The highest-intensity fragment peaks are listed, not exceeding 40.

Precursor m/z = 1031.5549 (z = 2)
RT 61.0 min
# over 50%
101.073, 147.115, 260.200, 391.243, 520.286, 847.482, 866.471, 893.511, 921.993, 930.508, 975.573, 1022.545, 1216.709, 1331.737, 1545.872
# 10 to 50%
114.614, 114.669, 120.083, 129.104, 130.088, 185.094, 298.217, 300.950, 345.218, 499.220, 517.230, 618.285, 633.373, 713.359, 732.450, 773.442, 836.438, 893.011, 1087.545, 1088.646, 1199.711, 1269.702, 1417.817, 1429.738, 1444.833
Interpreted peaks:
  101.073 immonium Q
  129.104 y1-18
  130.088 y1-17
  147.115 y1
  185.094 b2-18
  260.200 y2
  391.243 y3
  499.220 b5-18
  517.230 b5
  520.286 y4
  618.285 b6
  633.373 y5
  713.359 b7-18
  732.450 y6
  773.442 y13^2
  836.438 b15^2
  847.482 y7
  866.471 y15^2
  921.993 y16-17^2
  930.508 y16^2
  975.573 y8
  1022.545 parent-18^2
  1087.545 b10
  1088.646 y9
  1216.709 y10
  1331.737 y11
  1429.738 b13
  1444.833 y12
  1545.872 y13
Candidate: TTQGETIDQLKDVIEMIK
Confidence: 0.99
Lower-ranked matches: none
Chemical formula: C88H152N22O32S; Bond coverage: 15 of 17; Protein's organism: Carnobacterium maltaromaticum; Residues whose order the peaks leave open: G4-E5

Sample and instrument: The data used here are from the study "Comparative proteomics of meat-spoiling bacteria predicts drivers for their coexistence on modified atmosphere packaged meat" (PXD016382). Recorded for this sample: material: bacterial cells; medium: meat simulation medium; time: exponential growth phase. Protease for the digest: trypsin. Spectra were acquired by HCD fragmentation; the instrument was Q Exactive HF-X.